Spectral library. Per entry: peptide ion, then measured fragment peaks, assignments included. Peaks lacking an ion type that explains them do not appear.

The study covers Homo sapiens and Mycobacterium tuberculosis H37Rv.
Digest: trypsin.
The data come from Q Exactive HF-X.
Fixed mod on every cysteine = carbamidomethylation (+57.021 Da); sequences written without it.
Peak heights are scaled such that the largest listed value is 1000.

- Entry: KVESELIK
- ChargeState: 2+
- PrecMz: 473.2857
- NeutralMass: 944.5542
Ion m/z	intensity	Annotation
129.103	1000	y1-H2O
147.113	458	y1
718.400	418	y6
817.468	383	y7
130.087	296	y1-NH3
464.772	208	prec-NH3²⁺
686.374	157	b6
459.209	122	internal ESEL
260.197	120	y2
589.357	91	y5
346.125	89	internal ESE
573.290	79	b5
373.282	64	y3
669.348	63	b6-NH3
330.166	62	internal SEL
556.262	59	b5-NH3
102.056	58	E immonium
799.461	57	b7
700.389	54	y6-H2O
211.145	53	b2-NH3
101.108	49	a1
201.124	48	internal VE-CO
658.378	47	a6
215.140	43	internal EL-CO
668.362	38	b6-H2O
328.115	33	internal ESE-H2O
445.195	33	internal VESE
243.135	31	internal EL
210.161	29	b2-H2O
217.083	29	internal ES
200.176	27	a2
228.171	25	b2
229.119	23	internal VE
242.187	22	y2-H2O
555.279	22	b5-H2O
Confidence in the match: firm

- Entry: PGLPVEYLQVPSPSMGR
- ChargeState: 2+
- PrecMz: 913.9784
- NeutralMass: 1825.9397
Ion m/z	intensity	Annotation
731.350	1000	y7
155.081	436	b2
830.418	335	y8
958.476	320	y9
1559.789	307	y14
1071.561	293	y10
1234.624	280	y11
268.165	257	b3
1363.668	219	y12
326.171	215	internal PVE
169.134	192	internal PV-CO
489.234	183	internal PVEY
197.128	140	internal PV
730.378	136	internal PVEYLQ
593.328	96	b6
602.318	94	internal PVEYL
365.218	90	b4
547.265	88	y5
997.535	83	b9
464.286	75	b5
1462.734	71	y13
1096.603	70	b10
240.170	68	a3
756.396	65	b7
941.456	65	y9-NH3
136.076	56	Y immonium
869.473	52	b8
175.119	52	y1
436.292	47	a5
728.401	45	a7
780.399	42	y14²⁺
565.333	40	a6
714.326	39	y7-NH3
337.223	38	a4
841.479	33	a8
232.140	31	y2
127.087	30	a2
713.345	29	y7-H2O
405.213	28	internal YLQ
940.462	22	y9-H2O
1345.655	22	y12-H2O
1346.638	22	y12-NH3
504.282	21	internal YLQV
634.292	21	y6
Confidence in the match: firm